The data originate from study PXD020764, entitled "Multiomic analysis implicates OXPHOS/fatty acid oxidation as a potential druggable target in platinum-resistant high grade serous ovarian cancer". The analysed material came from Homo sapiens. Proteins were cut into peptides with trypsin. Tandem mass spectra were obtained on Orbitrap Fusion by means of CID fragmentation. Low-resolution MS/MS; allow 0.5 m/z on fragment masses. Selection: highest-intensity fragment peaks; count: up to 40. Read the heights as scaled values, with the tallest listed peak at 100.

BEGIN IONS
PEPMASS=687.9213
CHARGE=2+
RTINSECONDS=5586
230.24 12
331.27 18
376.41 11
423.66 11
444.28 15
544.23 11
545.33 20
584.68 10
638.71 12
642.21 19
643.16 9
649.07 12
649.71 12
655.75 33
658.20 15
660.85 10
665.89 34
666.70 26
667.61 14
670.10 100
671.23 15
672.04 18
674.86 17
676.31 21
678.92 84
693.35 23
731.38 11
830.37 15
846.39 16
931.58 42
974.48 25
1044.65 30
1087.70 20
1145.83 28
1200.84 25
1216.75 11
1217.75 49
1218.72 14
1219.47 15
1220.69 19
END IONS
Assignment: [TMT6plex]-TITMK[Acetyl]QLLR 99%
Mods: a TMT 6/10/11-plex tag on the N-terminus and acetylation on K5 | Share of listed intensity explained: 37% | Cleavages seen: 8 of 8 | Observed mass: 1373.828 Da | Residues whose order the peaks leave open: none
Annotated peaks: 830.37 [y6] | 931.58 [y7] | 1044.65 [y8] | 331.27 [b1] | 444.28 [b2] | 545.33 [b3] | 676.31 [b4] | 846.39 [b5] | 974.48 [b6] | 1087.70 [b7] | 1200.84 [b8] | 678.92 [p-H2O^2]